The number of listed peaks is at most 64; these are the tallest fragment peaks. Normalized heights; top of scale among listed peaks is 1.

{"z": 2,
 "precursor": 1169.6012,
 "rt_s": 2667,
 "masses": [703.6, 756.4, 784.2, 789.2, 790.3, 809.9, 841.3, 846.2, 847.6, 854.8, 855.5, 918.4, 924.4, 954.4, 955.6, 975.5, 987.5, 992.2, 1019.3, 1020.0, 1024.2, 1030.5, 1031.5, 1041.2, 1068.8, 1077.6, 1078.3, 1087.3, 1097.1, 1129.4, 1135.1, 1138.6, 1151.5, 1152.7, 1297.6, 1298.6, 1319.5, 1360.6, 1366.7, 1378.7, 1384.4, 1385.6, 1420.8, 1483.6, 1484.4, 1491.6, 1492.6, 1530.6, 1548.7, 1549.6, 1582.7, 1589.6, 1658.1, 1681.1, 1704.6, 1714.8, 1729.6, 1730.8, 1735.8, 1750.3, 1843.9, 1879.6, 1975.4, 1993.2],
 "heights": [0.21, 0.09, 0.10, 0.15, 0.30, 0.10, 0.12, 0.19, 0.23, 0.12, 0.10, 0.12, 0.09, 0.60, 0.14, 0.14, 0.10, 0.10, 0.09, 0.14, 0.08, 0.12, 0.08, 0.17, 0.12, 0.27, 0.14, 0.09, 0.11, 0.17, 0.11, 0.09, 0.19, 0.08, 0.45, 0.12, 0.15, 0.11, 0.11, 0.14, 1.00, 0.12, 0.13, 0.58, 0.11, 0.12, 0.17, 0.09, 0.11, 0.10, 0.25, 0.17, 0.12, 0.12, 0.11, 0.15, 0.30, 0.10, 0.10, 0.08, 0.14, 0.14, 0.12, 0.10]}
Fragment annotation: 790.3 y(7), 918.4 y(8), 1019.3 y(9), 1297.6 y(11), 1384.4 y(12), 1483.6 y(13), 1582.7 y(14), 1729.6 y(15), 1077.6 y(19)^2, 756.4 b(7), 855.5 b(8), 954.4 b(9), 1319.5 b(12), 1420.8 b(13), 1548.7 b(14), 1879.6 b(17), 1138.6 b(11)-H2O, 1530.6 b(14)-H2O, 1298.6 y(11) isotope, 1385.6 y(12) isotope, 1484.4 y(13) isotope, 1549.6 b(14) isotope, 1730.8 y(15) isotope
Likeliest peptide: LAPDVIFVVSDYTQSDELQAK
Assignment confidence: 0.99
Modifications: none
Explained intensity: 51%
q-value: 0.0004
Residues whose order the peaks leave open: L1-A2, P3-I6, D11-Y12, S15-E17, L18-K21

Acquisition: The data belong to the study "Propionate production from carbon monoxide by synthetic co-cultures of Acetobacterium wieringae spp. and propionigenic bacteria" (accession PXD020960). The study covers Acetobacterium wieringae and Anaerotignum neopropionicum DSM 3847. Conditions of this sample: strain: Acetobacterium wieringae strain JM + Anaerotignum neopropionicum DSM 3847; material: cell pellet; treatment: carbon monoxide with 20 mM acetate; medium: basal medium with 1 mM formate, 0.1 g/L yeast extract, 20 mM acetate, CO/N2/CO2 (50:30:20) headspace; time: day 4; extract: SDS lysate, in-gel trypsin digest; fraction: gel slice 2. The sample was digested using trypsin. Setup: LTQ Orbitrap, CID. Fragments were measured at unit resolution, so match them within 0.5 m/z.